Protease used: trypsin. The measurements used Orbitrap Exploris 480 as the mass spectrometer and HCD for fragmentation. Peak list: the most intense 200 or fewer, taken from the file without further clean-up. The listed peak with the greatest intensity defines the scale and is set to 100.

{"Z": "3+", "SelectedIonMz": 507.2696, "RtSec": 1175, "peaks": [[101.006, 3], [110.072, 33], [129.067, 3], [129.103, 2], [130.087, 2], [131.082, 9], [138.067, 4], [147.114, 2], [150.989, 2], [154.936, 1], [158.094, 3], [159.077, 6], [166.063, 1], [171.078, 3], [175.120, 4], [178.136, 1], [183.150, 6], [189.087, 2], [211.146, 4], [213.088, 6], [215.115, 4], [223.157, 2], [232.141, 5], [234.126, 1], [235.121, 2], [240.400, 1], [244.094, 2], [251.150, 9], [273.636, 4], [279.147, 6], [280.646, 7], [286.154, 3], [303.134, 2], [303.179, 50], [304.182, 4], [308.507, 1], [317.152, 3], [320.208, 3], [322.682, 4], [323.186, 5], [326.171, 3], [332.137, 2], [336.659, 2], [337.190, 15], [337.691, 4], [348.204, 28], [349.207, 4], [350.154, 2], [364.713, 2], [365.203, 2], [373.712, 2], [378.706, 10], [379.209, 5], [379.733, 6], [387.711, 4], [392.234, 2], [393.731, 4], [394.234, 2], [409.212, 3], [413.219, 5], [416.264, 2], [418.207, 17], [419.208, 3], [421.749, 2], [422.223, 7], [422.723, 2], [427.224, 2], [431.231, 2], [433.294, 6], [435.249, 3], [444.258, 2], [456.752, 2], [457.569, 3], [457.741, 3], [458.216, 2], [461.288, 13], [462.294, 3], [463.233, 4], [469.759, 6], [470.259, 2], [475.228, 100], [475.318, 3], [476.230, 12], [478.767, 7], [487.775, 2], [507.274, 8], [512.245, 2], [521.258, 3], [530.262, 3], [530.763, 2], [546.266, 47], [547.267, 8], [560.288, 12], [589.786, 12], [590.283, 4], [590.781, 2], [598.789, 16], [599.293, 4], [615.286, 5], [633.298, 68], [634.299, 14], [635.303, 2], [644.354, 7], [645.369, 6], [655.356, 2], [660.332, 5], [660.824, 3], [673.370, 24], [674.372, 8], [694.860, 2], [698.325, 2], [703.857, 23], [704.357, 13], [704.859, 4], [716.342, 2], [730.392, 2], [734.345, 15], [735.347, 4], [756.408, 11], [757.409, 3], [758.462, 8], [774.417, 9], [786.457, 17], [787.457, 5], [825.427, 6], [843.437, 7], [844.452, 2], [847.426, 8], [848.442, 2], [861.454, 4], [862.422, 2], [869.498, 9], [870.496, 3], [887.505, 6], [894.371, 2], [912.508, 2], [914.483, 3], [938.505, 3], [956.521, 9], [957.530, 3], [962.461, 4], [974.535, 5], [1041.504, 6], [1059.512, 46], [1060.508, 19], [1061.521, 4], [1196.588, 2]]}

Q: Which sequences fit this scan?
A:
1. IPLHPDLTSAGDAGR 99%

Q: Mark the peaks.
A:
mz,ion
475.23,y5
633.30,y7
303.18,y3
546.27,y6
1059.51,y11
110.07,imm(H)
348.20,int PLH
673.37,b6
703.86,y14++
1060.51,y11 M+1
418.21,y4
786.46,b7
598.79,y12++
337.19,b6++
734.35,y8
634.30,y7 M+1
704.36,y14++ M+1
461.29,b4
560.29,int PLHPD
589.79,y12-H2O++
476.23,y5 M+1
251.15,int LH
956.52,b9-H2O
131.08,int SA-CO
869.50,b8-H2O
547.27,y6 M+1
674.37,b6 M+1
847.43,y9
758.46,a7
478.77,b9-H2O++
433.29,a4
183.15,a2
159.08,int SA
213.09,int PD
1041.50,y11-H2O
887.51,b8
615.29,y7-H2O
787.46,b7 M+1
974.54,b9
232.14,y2
304.18,y3 M+1
962.46,y10
704.86,y14++ M+2
273.64,y6++
735.35,y8 M+1
175.12,y1
349.21,int PLH M+1
599.29,y12++ M+1
211.15,b2
215.12,y2-NH3
590.28,y12-H2O++ M+1
337.69,b6++ M+1
393.73,b7++
463.23,int LHPD
870.50,b8-H2O M+1
171.08,int TS-H2O
957.53,b9-H2O M+1
129.07,int AG
286.15,y3-NH3
521.26,y11-H2O++
158.09,y1-NH3
419.21,y4 M+1
462.29,b4 M+1
326.17,int PDL
317.15,y7++
435.25,b8-H2O++
530.26,y11++
655.36,b6-H2O
235.12,int HP
189.09,int TS
444.26,b8++
716.34,y8-H2O
590.78,y12-H2O++ M+2
635.30,y7 M+2
530.76,y11++ M+1
223.16,int LH-CO
244.09,int AGD
394.23,b7++ M+1
427.22,int PDLT
694.86,y14-H2O++
487.78,b9++

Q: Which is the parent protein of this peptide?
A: Iron-sulfur cluster carrier protein (DVU_2109, Q72A88, Nitratidesulfovibrio vulgaris), residues 283 to 297.